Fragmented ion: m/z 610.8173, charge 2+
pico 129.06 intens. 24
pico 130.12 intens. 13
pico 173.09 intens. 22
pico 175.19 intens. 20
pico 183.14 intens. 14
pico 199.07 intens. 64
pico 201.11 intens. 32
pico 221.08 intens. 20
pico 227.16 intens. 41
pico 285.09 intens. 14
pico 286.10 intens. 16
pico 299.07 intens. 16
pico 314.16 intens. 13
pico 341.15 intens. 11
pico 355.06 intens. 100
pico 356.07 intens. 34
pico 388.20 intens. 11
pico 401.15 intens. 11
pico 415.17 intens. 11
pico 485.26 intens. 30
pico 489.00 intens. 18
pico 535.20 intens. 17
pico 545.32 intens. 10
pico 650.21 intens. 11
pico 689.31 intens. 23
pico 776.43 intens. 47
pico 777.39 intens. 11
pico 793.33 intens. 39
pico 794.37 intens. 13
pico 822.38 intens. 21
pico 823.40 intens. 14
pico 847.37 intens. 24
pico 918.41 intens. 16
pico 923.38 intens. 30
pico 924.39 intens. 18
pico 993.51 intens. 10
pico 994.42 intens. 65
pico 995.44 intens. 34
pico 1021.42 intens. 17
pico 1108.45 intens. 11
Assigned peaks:
mz,ion
994.42,y10
199.07,a2
227.16,b2
995.44,y10+i
923.38,y9
822.38,y8
175.19,y1
924.39,y9+i
535.20,y5
823.40,y8+i
314.16,y3-NH3
388.20,y4
650.21,y6
545.32,y11-H2O^2
Top candidate: LLATGDDFGGVR
Conf.: very strong, 99%
Modifications: none
Monoisotopic mass: 1219.6197 Da
Order not shown by the fragments: G5-D6, G9-V11

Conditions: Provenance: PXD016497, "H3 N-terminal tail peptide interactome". Source species: Xenopus laevis. The protein sample was treated with trypsin for digestion. How were the spectra acquired? On Orbitrap Fusion, using HCD. Expect fragment mass errors of up to 0.5 m/z.